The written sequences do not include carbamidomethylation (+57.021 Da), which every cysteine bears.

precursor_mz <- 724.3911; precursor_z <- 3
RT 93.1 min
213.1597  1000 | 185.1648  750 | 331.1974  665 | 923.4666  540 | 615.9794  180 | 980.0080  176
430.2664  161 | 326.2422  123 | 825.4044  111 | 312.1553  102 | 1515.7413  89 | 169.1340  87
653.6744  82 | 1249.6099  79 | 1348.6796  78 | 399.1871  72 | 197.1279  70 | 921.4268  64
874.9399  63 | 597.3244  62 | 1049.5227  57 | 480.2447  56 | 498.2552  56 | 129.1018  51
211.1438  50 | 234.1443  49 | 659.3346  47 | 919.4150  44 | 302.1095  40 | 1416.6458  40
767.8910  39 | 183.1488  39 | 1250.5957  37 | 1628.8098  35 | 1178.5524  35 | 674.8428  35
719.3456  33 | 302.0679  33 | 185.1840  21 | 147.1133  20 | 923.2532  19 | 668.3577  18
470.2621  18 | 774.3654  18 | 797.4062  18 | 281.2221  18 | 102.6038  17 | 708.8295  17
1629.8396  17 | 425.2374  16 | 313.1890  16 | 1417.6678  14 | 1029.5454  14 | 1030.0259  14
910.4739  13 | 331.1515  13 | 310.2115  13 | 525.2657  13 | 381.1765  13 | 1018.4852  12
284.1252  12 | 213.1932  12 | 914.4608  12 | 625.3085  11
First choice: LVLPVDSVVAEKFDNDVPSK [confident, 99%]
Elemental formula: C98H159N23O32
Theoretical neutral mass: 2170.1522 Da
Precursor mass error: -0.3 ppm
From protein: Phosphoglycerate kinase (pgk, A0A3Q8C902)
Protein positions: 263-282
Precursor neutral mass: 2170.151 Da
Order taken from the database: S7-V8, N15-D16
Fragment matches:
213.1597  1000 [b2] | 185.1648  750 [a2] | 331.1974  665 [y3] | 923.4666  540 [y17^2] | 615.9794  180 [y17^3] | 980.0080  176 [y18^2]
430.2664  161 [y4] | 326.2422  123 [b3] | 825.4044  111 [y15^2] | 312.1553  102 [internal PVD] | 1515.7413  89 [?] | 169.1340  87 [internal PV-CO]
653.6744  82 [y18^3] | 1249.6099  79 [y11] | 1348.6796  78 [y12] | 399.1871  72 [internal PVDS] | 197.1279  70 [internal PV] | 921.4268  64 [y8]
874.9399  63 [y16^2] | 597.3244  62 [internal PVDSVV] | 1049.5227  57 [y9] | 480.2447  56 [?] | 498.2552  56 [internal PVDSV] | 129.1018  51 [y1-H2O]
211.1438  50 [internal LP] | 234.1443  49 [y2] | 659.3346  47 [y6] | 919.4150  44 [?] | 302.1095  40 [?] | 1416.6458  40 [?]
767.8910  39 [y14^2] | 183.1488  39 [internal LP-CO] | 1250.5957  37 [?] | 1628.8098  35 [?] | 1178.5524  35 [y10] | 674.8428  35 [y12^2]
719.3456  33 [?] | 302.0679  33 [?] | 185.1840  21 [?] | 147.1133  20 [y1] | 923.2532  19 [?] | 668.3577  18 [?]
470.2621  18 [?] | 774.3654  18 [y7] | 797.4062  18 [?] | 281.2221  18 [?] | 102.6038  17 [?] | 708.8295  17 [?]
1629.8396  17 [?] | 425.2374  16 [internal LPVD] | 313.1890  16 [y3-H2O] | 1417.6678  14 [?] | 1029.5454  14 [y19^2] | 1030.0259  14 [?]
910.4739  13 [?] | 331.1515  13 [?] | 310.2115  13 [internal VLP] | 525.2657  13 [y9^2] | 381.1765  13 [?] | 1018.4852  12 [?]
284.1252  12 [?] | 213.1932  12 [?] | 914.4608  12 [y17-H2O^2] | 625.3085  11 [y11^2]

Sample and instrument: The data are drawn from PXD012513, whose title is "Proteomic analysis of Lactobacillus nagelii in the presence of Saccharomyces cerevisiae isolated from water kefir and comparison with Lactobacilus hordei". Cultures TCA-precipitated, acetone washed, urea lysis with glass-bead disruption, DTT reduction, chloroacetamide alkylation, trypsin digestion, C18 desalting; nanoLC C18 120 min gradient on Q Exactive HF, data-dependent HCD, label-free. Sample details: organism: Liquorilactobacillus hordei; strain: TMW 1.1822; material: whole culture cells; treatment: none (single culture); time: 10 hour; medium: water kefir medium. Cleavage enzyme: trypsin. Fragmentation by HCD; spectra measured on Q Exactive HF.